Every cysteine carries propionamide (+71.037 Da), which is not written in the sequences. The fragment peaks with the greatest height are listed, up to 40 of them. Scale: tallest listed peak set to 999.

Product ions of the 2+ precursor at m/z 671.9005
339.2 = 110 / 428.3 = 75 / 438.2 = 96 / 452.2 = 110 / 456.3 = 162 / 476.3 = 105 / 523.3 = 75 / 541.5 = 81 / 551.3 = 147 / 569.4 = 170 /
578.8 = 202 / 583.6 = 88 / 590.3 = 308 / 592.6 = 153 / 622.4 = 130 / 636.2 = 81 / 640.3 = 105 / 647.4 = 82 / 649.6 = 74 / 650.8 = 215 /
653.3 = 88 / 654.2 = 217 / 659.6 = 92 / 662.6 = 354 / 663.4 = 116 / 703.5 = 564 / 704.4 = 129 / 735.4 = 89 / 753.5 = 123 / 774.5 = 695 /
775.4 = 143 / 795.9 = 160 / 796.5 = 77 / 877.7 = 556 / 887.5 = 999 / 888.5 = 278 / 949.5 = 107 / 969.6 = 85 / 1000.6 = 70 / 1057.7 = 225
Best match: VSVGIIALNDTLK, probability 99%
Theoretical neutral mass: 1341.7868 Da
Mass error: -0.2 ppm
Matched intensity: 67%
Backbone bonds with an ion: 8 of 12
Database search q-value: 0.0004
Measured neutral mass: 1341.786 Da
Residues whose order the peaks leave open: V1-S2, D10-K13
What each peak is: 428.3 a5; 438.2 b5-H2O; 456.3 b5; 476.3 y4; 551.3 b6-H2O; 569.4 b6; 578.8 y11^2+; 590.3 y5; 622.4 b7-H2O or y12^2+; 640.3 b7; 662.6 parent-H2O^2+; 703.5 y6; 704.4 y6 13C; 735.4 b8-H2O; 753.5 b8; 774.5 y7; 775.4 y7 13C; 887.5 y8; 888.5 y8 13C; 1000.6 y9; 1057.7 y10

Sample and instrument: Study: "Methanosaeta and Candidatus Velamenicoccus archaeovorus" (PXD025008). Conditions of this sample: run type: fraction series; organism: Methanosaeta and Candidatus Velamenicoccus archaeovorus (enrichment culture); material: cells; medium: methanogenic medium with limonene as carbon source; fraction: gel slice 01. Peptides were produced with trypsin as the protease. These are CID spectra acquired on LTQ Orbitrap Velos. Expect fragment mass errors of up to 0.5 m/z.